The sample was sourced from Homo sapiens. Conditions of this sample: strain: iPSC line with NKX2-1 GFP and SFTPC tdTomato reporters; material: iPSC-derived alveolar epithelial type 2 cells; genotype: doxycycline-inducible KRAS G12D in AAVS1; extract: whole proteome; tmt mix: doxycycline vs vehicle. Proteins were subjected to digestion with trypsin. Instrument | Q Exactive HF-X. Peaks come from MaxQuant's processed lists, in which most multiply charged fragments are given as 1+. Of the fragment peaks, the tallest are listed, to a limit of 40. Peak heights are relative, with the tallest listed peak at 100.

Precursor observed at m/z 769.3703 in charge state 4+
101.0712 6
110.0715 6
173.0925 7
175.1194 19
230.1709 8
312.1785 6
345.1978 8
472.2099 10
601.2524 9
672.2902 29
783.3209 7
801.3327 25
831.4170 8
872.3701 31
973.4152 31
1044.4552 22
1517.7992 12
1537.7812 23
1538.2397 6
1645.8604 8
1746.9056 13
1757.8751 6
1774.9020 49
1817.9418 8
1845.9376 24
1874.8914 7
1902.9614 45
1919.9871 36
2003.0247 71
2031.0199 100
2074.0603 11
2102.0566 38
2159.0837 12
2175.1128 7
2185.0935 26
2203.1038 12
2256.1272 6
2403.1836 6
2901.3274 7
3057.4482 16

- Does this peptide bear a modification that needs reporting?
  Yes. The peptide carries the following: a TMT 6/10/11-plex tag on the N-terminus, a TMT 6/10/11-plex tag on K8 and carbamidomethylation on C23.

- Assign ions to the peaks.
  175.1194 (y1+), 312.1785 (y2+), 472.2099 (y3+), 601.2524 (y4+), 672.2902 (y5+), 801.3327 (y6+), 872.3701 (y7+), 973.4152 (y8+), 1044.4552 (y9+), 345.1978 (b1+), 831.4170 (b6+), 1517.7992 (b10+), 1645.8604 (b12+), 1774.9020 (b13+), 1845.9376 (b14+), 1902.9614 (b15+), 2031.0199 (b16+), 2102.0566 (b17+), 2203.1038 (b18+), 2403.1836 (b20+), 783.3209 (y6-H2O+), 1757.8751 (b13-NH3+), 2185.0935 (b18-H2O+), 2256.1272 (b19-H2O+), 1746.9056 (a13+), 1817.9418 (a14+), 2003.0247 (a16+), 2074.0603 (a17+), 2175.1128 (a18+), 173.0925 (internal AT), 101.0712 (Q immonium), 110.0715 (H immonium), 230.1709 (intact tag)

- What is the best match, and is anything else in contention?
  - [TMT6plex]-DAGSRDEK[TMT6plex]AEAGEAGQATAEAEC[Carbamidomethyl]HR, 99%

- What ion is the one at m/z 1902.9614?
  Ion b15+ is the peak at m/z 1902.9614: the first 15 residues (DAGSRDEKAEAGEAG), charge 1+.

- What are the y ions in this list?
  y1, y2, y3, y4, y5, y6, y7, y8 and y9.

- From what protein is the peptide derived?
  Probable bifunctional dTTP/UTP pyrophosphatase/methyltransferase protein (ASMTL, O95671), residues 252 to 276.

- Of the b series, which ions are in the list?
  b1, b6, b10, b12, b13, b14, b15, b16, b17, b18 and b20.